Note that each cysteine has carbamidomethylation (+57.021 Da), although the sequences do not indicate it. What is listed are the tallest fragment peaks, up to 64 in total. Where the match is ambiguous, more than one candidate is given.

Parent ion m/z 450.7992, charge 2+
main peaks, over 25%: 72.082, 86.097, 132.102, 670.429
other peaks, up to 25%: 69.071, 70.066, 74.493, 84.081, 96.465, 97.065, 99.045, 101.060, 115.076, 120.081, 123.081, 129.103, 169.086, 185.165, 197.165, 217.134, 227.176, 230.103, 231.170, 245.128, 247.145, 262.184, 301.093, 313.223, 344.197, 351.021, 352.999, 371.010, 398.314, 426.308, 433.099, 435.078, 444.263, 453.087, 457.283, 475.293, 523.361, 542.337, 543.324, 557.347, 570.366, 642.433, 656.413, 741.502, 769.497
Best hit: KAILPFVI
Certainty: good
Precursor error: -0.6 ppm
Matched intensity: 87%
Cleavages seen: 5 of 7
Measured neutral mass: 899.584 Da
Ions assigned:
- imm P, 70.07
- imm V, 72.08
- imm K-NH3, 84.08
- imm L/I, 86.10
- imm F, 120.08
- y(1)+, 132.10
- internal PF-CO, 217.13
- internal IL, 227.18
- y(2)+, 231.17
- internal PF, 245.13
- internal FV, 247.15
- b(5)++, 262.18
- b(3)+, 313.22
- internal PFV, 344.20
- a(4)+, 398.31
- b(4)+, 426.31
- y(4)-H2O+, 457.28
- y(4)+, 475.29
- b(5)+, 523.36
- a(6)+, 642.43
- b(6)+, 670.43
- a(7)+, 741.50
- b(7)+, 769.50

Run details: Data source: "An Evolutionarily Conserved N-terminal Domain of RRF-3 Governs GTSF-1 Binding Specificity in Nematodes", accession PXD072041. The study covers Caenorhabditis briggsae and Pristionchus pacificus. Conditions of this sample: material: whole animals (gravid adults); genotype: wild type; treatment: IgG control (rabbit IgG); time: adult; extract: immunoprecipitation. The sample was digested using trypsin. Fragmentation was carried out by HCD, with Q Exactive Plus as the instrument.